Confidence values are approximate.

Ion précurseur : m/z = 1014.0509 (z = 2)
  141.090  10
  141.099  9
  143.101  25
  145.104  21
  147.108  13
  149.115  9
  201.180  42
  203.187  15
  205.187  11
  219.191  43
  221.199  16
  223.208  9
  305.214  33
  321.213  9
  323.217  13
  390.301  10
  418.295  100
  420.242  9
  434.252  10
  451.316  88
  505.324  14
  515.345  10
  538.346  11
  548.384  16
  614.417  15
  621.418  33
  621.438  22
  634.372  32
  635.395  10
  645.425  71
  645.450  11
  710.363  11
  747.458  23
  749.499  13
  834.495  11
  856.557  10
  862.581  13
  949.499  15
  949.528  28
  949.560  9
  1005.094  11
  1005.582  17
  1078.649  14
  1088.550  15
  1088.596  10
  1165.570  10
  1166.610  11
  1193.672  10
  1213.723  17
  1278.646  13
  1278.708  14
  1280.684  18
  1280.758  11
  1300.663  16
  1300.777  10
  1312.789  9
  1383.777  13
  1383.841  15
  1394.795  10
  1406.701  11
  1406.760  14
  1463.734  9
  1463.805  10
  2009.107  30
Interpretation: [+304.2054]-LSELSDSELQGLK[+304.2054] 0.99
Modified residues: an iTRAQ 8-plex tag on the N-terminus and an iTRAQ 8-plex tag on K13; Formula: C74[13C]14H151N21[15N]2O30; Theoretical neutral mass: 2026.1408 Da; Precursor mass error: -26.4 ppm; Explained intensity: 39%
Peak labels:
- 305.214: cleaved tag
- 390.301: a1
- 418.295: b1
- 451.316: y1
- 505.324: b2
- 621.418: y3
- 634.372: b3
- 747.458: b4
- 834.495: b5
- 862.581: y5
- 949.528: b6
- 1005.582: p-NH3^2
- 1078.649: y7
- 1165.570: b8
- 1193.672: y8
- 1280.684: y9
- 1463.734: b11

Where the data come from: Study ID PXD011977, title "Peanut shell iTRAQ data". The sample is from Arachis hypogaea. Sample details: run type: fraction series; material: shell; extract: high-pH reversed-phase peptide fraction; itraq channels: mixed treatment conditions. Protease for the digest: trypsin. Instrument for these spectra: TripleTOF 5600.